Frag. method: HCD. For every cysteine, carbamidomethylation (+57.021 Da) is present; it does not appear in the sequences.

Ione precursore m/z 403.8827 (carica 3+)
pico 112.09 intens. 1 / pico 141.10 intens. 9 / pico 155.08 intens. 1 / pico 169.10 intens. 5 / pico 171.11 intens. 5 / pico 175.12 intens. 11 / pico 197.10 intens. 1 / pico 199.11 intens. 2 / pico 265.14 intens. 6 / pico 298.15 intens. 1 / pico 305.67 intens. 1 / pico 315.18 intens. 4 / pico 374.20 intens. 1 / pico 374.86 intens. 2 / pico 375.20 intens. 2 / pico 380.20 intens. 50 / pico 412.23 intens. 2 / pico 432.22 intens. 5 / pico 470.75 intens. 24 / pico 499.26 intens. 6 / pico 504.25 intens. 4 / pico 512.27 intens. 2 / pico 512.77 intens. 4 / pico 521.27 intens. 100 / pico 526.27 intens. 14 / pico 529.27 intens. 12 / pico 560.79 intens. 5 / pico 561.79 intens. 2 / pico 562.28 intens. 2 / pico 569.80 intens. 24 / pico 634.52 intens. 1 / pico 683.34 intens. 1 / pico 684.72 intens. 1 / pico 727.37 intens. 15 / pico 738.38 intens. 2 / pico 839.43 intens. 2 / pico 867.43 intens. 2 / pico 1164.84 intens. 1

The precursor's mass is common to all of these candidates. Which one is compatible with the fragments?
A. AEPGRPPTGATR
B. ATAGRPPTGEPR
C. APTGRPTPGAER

C, peptide APTGRPTPGAER. The matched b and y ions number 3 for A, 2 for B and 10 for C.

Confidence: 0.99
Fragment ions:
m/z 112.09: immonium R-NH3
m/z 141.10: a2
m/z 155.08: internal PG
m/z 169.10: b2
m/z 171.11: internal PT-CO
m/z 175.12: y1
m/z 199.11: internal PT
m/z 265.14: y5²⁺
m/z 315.18: internal TGR
m/z 375.20: y3
m/z 380.20: y11³⁺
m/z 432.22: y4
m/z 470.75: y9²⁺
m/z 512.27: y10-H2O²⁺
m/z 521.27: y10²⁺
m/z 529.27: y5
m/z 560.79: y11-H2O²⁺
m/z 569.80: y11²⁺
m/z 727.37: y7